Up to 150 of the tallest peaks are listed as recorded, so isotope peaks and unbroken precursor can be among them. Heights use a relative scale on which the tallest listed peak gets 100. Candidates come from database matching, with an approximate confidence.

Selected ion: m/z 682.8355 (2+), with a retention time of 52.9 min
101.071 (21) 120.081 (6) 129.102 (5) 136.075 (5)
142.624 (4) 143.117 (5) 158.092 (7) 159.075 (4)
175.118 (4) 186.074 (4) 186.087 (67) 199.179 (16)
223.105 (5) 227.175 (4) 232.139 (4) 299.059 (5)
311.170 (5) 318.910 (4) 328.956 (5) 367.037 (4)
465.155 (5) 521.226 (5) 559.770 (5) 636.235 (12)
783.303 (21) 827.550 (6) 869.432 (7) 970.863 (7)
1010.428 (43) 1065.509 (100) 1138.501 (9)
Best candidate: ILQGGLFDC[+57.0215]EGR
Assignment confidence: secure, 99%
Competing matches: n/a
PTMs: carbamidomethylation on C9 | Elemental formula: C58H93N17O19S | Calculated mass: 1363.6554 Da | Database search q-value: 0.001 | From protein: Chromosome undetermined scaffold_1, whole genome shotgun sequence (GSPATT00000512001, Q6BGI0) | Protein positions: 572-583 | Species: Paramecium tetraurelia
Explained peaks: 101.071 [immonium Q]; 120.081 [immonium F]; 158.092 [y1-NH3]; 175.118 [y1]; 199.179 [a2]; 227.175 [b2]; 232.139 [y2]; 636.235 [y5]; 783.303 [y6]; 1010.428 [y9]

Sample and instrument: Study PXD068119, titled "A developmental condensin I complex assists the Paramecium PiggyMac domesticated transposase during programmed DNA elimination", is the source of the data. Derived from Paramecium tetraurelia. Digestion protease: trypsin. The instrument in this experiment was timsTOF Pro 2.